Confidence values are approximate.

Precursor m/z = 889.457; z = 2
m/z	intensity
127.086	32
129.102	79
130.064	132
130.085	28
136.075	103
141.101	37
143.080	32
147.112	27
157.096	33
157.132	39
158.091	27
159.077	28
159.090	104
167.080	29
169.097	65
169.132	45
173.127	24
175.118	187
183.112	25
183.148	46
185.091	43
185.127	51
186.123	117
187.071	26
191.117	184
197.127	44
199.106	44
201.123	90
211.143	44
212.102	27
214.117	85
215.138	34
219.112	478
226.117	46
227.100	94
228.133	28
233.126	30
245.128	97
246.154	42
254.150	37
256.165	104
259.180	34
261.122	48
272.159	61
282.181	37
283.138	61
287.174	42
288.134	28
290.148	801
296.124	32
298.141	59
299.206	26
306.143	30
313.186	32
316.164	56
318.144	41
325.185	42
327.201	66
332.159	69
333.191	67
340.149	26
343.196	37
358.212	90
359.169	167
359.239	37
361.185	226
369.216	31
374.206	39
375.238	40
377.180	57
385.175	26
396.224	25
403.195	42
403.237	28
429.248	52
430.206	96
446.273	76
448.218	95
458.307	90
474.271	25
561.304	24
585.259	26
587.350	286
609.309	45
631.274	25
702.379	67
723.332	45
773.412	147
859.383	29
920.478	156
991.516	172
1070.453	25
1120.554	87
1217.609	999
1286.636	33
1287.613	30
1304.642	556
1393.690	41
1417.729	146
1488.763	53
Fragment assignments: 143.08: int. AA; 157.10: int. SP-CO; 157.13: int. AL-CO; 158.09: y1-NH3+; 159.08: int. AD-CO; 167.08: int. SP-H2O; 173.13: int. LS-CO; 175.12: y1+; 183.11: int. LS-H2O; 185.09: int. SP; 185.13: int. AL; 187.07: int. AD; 191.12: a2+; 199.11: int. PE-CO; 201.12: int. LS; 219.11: b2+; 227.10: int. PE; 246.15: y2+; 254.15: int. ALS-H2O; 256.17: int. AAL; 272.16: int. ALS; 290.15: b3+; 298.14: int. PEA; 333.19: a4+; 343.20: int. AALS; 359.24: y3+; 361.19: b4+; 446.27: a5+; 458.31: y4+; 474.27: b5+; 561.30: b6+; 587.35: y5+; 609.31: y11++; 631.27: int. PEAFAD; 702.38: y6+; 773.41: y7+; 920.48: y8+; 991.52: y9+; 1120.55: y10+; 1217.61: y11+; 1286.64: y12-H2O+; 1287.61: y12-NH3+; 1304.64: y12+; 1417.73: y13+; 1488.76: y14+
Best match: AFAALSPEAFADEVLAR [firm]
Formula: C81H124N20O25; Bond coverage: 15 of 16; Protein: Riboflavin biosynthesis protein (ribF, A0A0K2GC60); Position in protein: 96-112; Species: Nitrospira moscoviensis; Order taken from the database: A1-F2

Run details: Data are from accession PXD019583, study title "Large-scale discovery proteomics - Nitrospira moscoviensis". This sample is of Nitrospira moscoviensis origin. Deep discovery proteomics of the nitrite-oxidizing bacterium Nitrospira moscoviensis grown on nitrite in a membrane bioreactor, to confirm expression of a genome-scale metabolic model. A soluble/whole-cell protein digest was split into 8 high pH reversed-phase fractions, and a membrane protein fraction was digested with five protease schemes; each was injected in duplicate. Experimental condition: run type: fraction series; strain: M-1; genome: NZ_CP011801.1; material: cells; medium: NOB mineral salts medium with nitrite; setting: membrane bioreactor, steady state; extract: soluble protein fraction, high pH reversed-phase fractionated; fraction: high pH fraction 6. Proteins were subjected to digestion with trypsin. Analysis was carried out on Q Exactive.